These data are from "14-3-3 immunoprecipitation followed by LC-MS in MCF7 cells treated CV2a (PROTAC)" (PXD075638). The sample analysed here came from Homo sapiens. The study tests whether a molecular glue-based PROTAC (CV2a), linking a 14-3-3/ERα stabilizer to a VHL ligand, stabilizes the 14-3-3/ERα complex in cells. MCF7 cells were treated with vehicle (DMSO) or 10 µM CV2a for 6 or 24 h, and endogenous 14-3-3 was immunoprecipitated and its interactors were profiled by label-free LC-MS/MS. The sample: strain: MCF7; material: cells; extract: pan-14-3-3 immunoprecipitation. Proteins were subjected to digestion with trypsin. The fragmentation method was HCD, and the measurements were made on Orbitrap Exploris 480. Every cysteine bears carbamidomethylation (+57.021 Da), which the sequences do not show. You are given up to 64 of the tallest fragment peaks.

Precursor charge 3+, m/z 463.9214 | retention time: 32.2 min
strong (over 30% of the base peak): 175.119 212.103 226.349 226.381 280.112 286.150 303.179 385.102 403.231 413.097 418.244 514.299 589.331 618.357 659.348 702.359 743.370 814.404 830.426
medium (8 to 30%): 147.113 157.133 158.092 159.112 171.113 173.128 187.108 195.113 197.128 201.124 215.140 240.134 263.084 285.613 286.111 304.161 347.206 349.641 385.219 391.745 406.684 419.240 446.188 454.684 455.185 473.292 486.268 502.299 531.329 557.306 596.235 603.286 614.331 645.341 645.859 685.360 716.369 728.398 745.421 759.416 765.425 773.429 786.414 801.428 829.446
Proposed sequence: ERVPYGVSVVER, 0.99
Elemental formula: C61H100N18O19
Species: Homo sapiens
Observed mass: 1388.742 Da
Residues the ladder does not order: E1-R2, P4-Y5
Fragment ions: [(158.092, "y1-NH3"), (175.119, "y1"), (286.150, "b2"), (304.161, "y2"), (385.219, "b3"), (403.231, "y3"), (502.299, "y4"), (589.331, "y5"), (645.341, "b5"), (702.359, "b6"), (728.398, "y7-NH3"), (745.421, "y7"), (773.429, "a7"), (801.428, "b7")]
Likely also present: CFSLAATR, 2+, precursor 463.23. Ions: y3 347.206, y4 418.244, y5 531.329, y6 618.357, y7 765.425